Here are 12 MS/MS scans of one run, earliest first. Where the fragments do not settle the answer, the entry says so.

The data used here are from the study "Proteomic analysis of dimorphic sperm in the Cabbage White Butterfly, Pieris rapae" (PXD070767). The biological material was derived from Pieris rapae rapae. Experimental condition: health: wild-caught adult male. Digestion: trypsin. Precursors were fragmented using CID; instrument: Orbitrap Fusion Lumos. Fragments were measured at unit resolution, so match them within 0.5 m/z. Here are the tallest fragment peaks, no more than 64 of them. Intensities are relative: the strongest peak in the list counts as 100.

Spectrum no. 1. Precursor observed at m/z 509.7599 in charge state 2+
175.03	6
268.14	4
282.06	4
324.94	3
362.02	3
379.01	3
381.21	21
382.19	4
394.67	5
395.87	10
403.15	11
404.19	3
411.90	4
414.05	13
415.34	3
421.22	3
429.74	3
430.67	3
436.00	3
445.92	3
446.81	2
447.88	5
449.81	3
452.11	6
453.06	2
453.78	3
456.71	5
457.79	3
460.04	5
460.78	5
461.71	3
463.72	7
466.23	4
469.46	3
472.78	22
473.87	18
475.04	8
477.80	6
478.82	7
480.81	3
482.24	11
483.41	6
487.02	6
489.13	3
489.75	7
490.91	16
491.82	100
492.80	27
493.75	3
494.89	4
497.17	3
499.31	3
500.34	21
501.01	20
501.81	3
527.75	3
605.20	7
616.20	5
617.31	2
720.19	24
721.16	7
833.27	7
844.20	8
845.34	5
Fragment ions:
- 175.03: y1
- 282.06: b2-NH3
- 403.15: y3
- 404.19: y3 isotope
- 414.05: b3
- 605.20: y5
- 616.20: b5
- 617.31: b5 isotope
- 720.19: y6
- 721.16: y6 isotope
- 833.27: y7
- 844.20: b7
- 845.34: b7 isotope
Candidate: (+57.02)-KIDSDLDR
Conf.: moderate

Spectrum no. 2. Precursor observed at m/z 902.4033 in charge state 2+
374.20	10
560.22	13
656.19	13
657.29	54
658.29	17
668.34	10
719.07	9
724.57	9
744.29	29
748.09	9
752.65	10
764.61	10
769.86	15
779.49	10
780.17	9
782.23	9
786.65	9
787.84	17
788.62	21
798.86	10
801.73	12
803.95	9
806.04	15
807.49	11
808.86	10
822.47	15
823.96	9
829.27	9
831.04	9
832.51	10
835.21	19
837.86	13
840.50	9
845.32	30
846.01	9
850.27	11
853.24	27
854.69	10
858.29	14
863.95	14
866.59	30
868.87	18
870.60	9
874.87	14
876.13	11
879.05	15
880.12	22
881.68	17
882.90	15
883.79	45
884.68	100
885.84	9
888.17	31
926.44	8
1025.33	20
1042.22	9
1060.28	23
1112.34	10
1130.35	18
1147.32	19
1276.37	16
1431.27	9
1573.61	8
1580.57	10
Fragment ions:
- 374.20: y4
- 560.22: y6
- 657.29: y7
- 658.29: y7 isotope
- 744.29: y8
- 752.65: y16^2
- 837.86: y18^2
- 845.32: b8
- 888.17: y10
- 1042.22: b11-H2O
- 1060.28: b11
- 1147.32: b12
- 1276.37: y14
Candidate: EAVVEDDSAGSSPN(+0.98)AAAGR
Conf.: strong

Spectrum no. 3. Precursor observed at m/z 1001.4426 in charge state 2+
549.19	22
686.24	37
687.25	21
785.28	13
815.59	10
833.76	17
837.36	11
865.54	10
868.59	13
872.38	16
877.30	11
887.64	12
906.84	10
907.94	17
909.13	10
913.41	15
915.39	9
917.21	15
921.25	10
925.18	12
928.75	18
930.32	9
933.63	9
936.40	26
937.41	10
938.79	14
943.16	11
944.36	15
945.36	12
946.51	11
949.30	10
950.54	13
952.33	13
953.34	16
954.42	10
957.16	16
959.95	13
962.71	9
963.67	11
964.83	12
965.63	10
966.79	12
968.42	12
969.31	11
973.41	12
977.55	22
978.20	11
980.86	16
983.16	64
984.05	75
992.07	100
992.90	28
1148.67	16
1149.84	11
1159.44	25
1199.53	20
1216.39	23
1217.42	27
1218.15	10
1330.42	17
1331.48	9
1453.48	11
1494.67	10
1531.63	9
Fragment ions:
- 549.19: y5
- 686.24: y6
- 687.25: y6 isotope
- 785.28: y7 or b7
- 872.38: y16^2
- 907.94: y17^2
- 921.25: b9-H2O
- 930.32: y8-H2O
- 936.40: y18^2
- 992.07: precursor-H2O^2
- 1159.44: y11
- 1216.39: b12 or y12
- 1330.42: y13
- 1331.48: y13 isotope
Candidate: EGASYYNGPGGYVHGTESR as its M+1 isotope
Conf.: very strong

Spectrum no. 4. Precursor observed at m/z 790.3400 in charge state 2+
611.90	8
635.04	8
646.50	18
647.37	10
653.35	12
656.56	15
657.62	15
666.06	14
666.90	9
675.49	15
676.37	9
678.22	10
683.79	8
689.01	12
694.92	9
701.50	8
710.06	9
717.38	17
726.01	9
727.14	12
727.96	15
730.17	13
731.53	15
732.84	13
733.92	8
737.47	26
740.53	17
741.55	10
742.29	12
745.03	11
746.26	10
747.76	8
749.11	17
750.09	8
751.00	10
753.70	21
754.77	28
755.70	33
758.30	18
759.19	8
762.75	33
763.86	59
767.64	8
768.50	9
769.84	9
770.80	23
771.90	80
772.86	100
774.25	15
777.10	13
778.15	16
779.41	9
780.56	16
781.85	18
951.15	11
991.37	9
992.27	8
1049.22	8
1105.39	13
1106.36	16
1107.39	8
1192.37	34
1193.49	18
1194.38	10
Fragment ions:
- 666.06: y5
- 689.01: y13^2
- 779.41: y6
- 991.37: y8
- 1105.39: y10
- 1192.37: y11
- 1193.49: y11 isotope
Candidate: SDAISGGPDITC(+57.02)DDR as its M+1 isotope
Conf.: strong

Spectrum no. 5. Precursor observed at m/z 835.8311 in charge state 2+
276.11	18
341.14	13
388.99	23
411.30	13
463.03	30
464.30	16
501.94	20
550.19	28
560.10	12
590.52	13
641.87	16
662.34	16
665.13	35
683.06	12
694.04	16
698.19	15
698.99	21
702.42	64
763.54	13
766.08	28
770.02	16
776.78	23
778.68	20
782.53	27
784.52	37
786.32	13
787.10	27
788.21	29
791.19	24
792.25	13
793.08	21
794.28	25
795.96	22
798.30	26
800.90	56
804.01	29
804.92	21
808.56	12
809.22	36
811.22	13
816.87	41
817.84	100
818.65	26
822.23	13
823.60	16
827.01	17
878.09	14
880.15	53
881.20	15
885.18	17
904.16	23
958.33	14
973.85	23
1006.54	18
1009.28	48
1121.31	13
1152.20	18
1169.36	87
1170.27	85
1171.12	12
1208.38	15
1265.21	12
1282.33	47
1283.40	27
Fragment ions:
- 276.11: b2
- 388.99: b3
- 463.03: y4
- 501.94: b4
- 550.19: y5
- 641.87: y11^2
- 662.34: b5
- 665.13: y6
- 698.19: y12^2
- 791.19: b6
- 792.25: b6 isotope
- 793.08: y7
- 827.01: precursor-H2O^2
- 878.09: b7
- 880.15: y8
- 881.20: y8 isotope
- 1009.28: y9
- 1121.31: b9
- 1169.36: y10
- 1208.38: b10
- 1282.33: y11
- 1283.40: y11 isotope
Candidate: N(+0.98)C(+57.02)LLC(+57.02)ESQDSGAC(+57.02)R
Conf.: very strong

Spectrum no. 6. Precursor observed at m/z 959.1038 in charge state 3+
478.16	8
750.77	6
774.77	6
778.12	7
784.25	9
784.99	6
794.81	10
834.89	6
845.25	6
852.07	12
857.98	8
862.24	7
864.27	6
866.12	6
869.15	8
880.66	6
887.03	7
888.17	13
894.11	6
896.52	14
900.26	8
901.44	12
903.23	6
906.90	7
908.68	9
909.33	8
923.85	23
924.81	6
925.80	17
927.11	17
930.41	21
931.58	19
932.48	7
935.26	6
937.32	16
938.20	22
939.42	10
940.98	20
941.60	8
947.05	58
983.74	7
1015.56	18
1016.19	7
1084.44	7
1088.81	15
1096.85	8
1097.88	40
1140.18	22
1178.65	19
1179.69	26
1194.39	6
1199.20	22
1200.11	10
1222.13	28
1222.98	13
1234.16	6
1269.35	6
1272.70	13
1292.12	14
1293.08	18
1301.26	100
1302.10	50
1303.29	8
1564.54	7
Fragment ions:
- 478.16: y4
- 845.25: b7
- 887.03: y15^2
- 930.41: y16^2
- 1015.56: y18^2 or b9
- 1084.44: b10-H2O
- 1096.85: y19^2
- 1178.65: y20^2
- 1199.20: b21^2
- 1222.13: y21^2
- 1272.70: y22^2
- 1292.12: y23-H2O^2
- 1301.26: y23^2
- 1564.54: y13
Candidate: C(+57.02)LGTSYYVASAHNQEDVQM(+15.99)ILSSER as its M+1 isotope
Conf.: moderate
Other possibilities: C(+57.02)LGTSYYVASAH(+15.99)NQEDVQMILSSER as its M+1 isotope (very weak)

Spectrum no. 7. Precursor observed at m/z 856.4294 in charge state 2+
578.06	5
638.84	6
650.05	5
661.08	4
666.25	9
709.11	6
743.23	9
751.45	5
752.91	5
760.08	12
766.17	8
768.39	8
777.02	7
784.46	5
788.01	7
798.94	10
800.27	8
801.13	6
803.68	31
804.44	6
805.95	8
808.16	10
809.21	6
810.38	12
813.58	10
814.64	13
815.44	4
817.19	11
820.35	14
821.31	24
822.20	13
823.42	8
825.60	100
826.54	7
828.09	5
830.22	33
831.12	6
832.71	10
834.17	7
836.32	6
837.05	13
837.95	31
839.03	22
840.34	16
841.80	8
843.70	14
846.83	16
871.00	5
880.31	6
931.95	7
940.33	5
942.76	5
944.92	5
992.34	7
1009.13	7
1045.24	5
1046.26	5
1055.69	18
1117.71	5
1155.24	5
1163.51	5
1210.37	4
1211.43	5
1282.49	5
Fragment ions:
- 666.25: y6
- 810.38: y8
- 846.83: precursor-H2O^2
Candidate: GC(+57.02)VIAADTLGSYGSLAR as its M+1 isotope
Conf.: weak
Other possibilities: LM(+15.99)LQTYGGRTRDER (very weak)

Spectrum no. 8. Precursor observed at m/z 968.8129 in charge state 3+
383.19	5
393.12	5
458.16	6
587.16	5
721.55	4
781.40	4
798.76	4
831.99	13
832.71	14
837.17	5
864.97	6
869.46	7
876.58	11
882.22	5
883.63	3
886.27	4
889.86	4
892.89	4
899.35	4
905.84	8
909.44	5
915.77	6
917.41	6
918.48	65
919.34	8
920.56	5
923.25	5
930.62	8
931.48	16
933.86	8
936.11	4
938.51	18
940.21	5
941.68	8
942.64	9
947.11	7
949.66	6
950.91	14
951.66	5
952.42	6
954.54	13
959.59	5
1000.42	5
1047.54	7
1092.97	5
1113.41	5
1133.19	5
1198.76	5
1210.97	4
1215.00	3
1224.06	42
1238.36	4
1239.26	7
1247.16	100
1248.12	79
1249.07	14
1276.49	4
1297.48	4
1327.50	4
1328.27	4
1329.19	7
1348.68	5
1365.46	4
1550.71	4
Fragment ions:
- 458.16: y4
- 587.16: y5
- 831.99: y24^3
- 941.68: y17^2
- 1198.76: y23^2
- 1224.06: b24^2
- 1247.16: y24^2
- 1327.50: y12
Candidate: LPTVPGDEGVGNVVEIGSHVC(+57.02)TVEPGER as its M+1 isotope
Conf.: weak
Other possibilities: ELNTVNDEQWNSFLKKYYC(+57.02)IIAR (very weak)

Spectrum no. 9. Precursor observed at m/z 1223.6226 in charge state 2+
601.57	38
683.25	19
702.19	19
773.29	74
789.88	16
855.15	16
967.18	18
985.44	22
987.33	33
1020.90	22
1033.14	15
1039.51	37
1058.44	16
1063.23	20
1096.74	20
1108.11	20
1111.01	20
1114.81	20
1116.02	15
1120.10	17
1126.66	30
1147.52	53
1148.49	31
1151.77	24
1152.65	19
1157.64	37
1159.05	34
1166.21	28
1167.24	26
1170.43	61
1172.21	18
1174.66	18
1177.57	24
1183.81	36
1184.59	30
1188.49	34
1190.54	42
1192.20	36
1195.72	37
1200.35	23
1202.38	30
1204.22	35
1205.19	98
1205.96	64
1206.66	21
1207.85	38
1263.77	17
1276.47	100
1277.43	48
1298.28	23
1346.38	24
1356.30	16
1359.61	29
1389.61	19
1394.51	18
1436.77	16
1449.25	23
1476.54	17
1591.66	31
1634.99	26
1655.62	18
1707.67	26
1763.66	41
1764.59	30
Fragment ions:
- 683.25: b6
- 702.19: y8
- 773.29: y9
- 987.33: y11
- 1147.52: y12
- 1148.49: y12 isotope
- 1170.43: b11
- 1276.47: y13
- 1277.43: y13 isotope
- 1389.61: y14
- 1476.54: y15
- 1591.66: y16
- 1655.62: b15-H2O
- 1763.66: y18
- 1764.59: y18 isotope
Candidate: LIVN(+0.98)EIGDDSIEC(+57.02)TIATGGVIGAK
Conf.: strong

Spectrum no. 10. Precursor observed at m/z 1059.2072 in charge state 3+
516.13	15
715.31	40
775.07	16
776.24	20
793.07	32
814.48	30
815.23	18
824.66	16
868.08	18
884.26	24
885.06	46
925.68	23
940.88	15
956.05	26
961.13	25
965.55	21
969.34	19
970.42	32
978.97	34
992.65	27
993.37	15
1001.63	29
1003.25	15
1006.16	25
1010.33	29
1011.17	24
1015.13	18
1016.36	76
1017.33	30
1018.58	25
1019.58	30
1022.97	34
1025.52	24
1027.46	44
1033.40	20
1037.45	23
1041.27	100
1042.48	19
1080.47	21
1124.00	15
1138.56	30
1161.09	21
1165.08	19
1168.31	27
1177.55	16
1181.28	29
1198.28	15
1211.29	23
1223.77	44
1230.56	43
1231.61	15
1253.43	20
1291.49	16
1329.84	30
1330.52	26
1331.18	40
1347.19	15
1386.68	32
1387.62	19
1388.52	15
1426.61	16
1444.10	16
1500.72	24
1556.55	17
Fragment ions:
- 516.13: y4
- 715.31: y6
- 814.48: y7
- 956.05: b19^2
- 1016.36: b11
- 1017.33: b11 isotope
- 1080.47: y19^2
- 1177.55: y10
- 1181.28: b23^2
- 1230.56: b24^2
- 1330.52: b26^2
- 1386.68: b27^2
- 1444.10: b28^2
- 1500.72: b29^2
Candidate: VAISGEDTSGVPLEDLQQASSYLVQALDIR as its M+1 isotope
Conf.: weak

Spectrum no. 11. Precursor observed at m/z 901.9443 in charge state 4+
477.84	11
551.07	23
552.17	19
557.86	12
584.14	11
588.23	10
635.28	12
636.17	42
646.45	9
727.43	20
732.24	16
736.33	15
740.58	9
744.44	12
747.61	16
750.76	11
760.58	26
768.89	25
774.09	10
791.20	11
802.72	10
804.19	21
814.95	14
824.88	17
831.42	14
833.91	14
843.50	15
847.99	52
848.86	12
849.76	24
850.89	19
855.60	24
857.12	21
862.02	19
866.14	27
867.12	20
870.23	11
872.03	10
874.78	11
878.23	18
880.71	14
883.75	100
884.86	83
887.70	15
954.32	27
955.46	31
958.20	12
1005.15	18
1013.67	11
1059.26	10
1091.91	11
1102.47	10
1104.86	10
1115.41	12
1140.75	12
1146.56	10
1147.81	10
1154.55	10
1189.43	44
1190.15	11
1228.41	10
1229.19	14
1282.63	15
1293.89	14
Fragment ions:
- 588.23: y5
- 857.12: y8
- 954.32: y9
- 1146.56: y22^2
- 1189.43: b22^2
Candidate: YLC(+57.02)DMPANVM(+15.99)TPAGLAQEALDVLC(+57.02)PLGVQVSVR as its M+1 isotope
Conf.: very weak
Other possibilities: YLC(+57.02)DM(+15.99)PAN(+0.98)VMTPAGLAQEALDVLC(+57.02)PLGVQVSVR (very weak); YLC(+57.02)DM(+15.99)PANVMTPAGLAQEALDVLC(+57.02)PLGVQVSVR as its M+1 isotope (very weak)

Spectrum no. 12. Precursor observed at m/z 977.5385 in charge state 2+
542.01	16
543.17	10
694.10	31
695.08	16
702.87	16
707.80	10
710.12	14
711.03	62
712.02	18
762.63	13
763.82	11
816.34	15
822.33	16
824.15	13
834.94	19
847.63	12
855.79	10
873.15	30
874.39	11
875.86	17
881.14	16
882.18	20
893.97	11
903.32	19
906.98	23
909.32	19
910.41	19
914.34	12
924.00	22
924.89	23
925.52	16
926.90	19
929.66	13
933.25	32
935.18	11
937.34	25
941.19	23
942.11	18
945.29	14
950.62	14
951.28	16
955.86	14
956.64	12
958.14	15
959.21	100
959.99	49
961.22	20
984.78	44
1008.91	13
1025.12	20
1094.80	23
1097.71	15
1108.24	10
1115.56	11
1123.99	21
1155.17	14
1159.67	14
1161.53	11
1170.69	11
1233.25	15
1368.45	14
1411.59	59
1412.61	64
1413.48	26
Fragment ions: no assignments
Candidate: none found